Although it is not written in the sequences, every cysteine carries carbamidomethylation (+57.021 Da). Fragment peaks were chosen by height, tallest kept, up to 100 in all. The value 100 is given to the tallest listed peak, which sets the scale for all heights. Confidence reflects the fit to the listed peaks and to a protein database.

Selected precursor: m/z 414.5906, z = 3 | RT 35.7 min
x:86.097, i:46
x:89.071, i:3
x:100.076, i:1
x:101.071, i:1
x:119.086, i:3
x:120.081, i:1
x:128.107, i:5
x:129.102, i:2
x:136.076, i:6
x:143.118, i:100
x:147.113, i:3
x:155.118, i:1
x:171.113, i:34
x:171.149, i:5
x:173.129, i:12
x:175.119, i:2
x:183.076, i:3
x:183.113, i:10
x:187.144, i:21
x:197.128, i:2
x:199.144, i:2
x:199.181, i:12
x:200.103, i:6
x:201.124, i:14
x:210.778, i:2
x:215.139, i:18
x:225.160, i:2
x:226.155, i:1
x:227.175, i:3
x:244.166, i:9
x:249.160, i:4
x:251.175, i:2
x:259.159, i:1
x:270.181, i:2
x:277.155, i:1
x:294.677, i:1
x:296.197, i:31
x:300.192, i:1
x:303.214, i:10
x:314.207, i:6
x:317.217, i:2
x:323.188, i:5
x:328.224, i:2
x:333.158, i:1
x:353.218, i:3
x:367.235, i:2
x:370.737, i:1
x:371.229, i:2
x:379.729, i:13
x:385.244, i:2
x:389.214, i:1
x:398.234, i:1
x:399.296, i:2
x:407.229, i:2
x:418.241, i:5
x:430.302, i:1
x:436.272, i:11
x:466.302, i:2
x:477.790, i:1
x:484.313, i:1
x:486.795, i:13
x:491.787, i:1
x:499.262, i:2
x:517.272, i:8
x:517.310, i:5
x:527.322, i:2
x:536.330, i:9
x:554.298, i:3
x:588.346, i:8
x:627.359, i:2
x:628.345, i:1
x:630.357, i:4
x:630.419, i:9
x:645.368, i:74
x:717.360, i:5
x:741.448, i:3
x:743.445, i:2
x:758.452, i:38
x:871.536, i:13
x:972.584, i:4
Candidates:
1. AVVTLIGAVDRK	very strong
Precursor mass error: -0.3 ppm
Explained intensity: 84%
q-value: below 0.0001
From protein: Insulinase family protein (H16_A0365, Q0KEQ5)
Taxon: Cupriavidus necator
Precursor neutral mass: 1240.750 Da
Peak annotations:
y1	147.113
y2	303.214
y3	418.241
y4	517.310
y4 2+	259.159
y5	588.346
y5 2+	294.677
y6	645.368
y6 2+	323.188
y7	758.452
y7 2+	379.729
y8	871.536
y8 2+	436.272
y9	972.584
y9 2+	486.795
y10 2+	536.330
b2	171.113
b3	270.181
b4	371.229
b5	484.313
y1-H2O	129.102
y6-H2O	627.359
y6-NH3	628.345
y9-H2O 2+	477.790
y10-H2O 2+	527.322
b4-H2O	353.218
b5-H2O	466.302
a2	143.118
int. VV-CO	171.149
int. VT-CO	173.129
int. VT-H2O	183.113
int. TL-CO	187.144
int. TL-H2O	197.128
int. VV	199.144
int. LI-CO	199.181
int. VT	201.124
int. TL	215.139
int. LI	227.175
int. VTL-H2O	296.197
int. VVT	300.192
int. VTL	314.207
int. TLI	328.224
int. TLIG	385.244
imm. L/I	86.097

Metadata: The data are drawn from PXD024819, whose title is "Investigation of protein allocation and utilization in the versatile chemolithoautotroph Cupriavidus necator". Taxon: Cupriavidus necator H16. Sample conditions: strain: H16 (DSM 428); genome: GCA_000009285.2; material: whole cells; setting: chemostat steady state; medium: minimal medium, ammonium limitation (fructose carbon source); dilution rate: 0.20 per hour. Protease for the digest: trypsin. For these measurements the instrument was Q Exactive HF and fragmentation was done by HCD.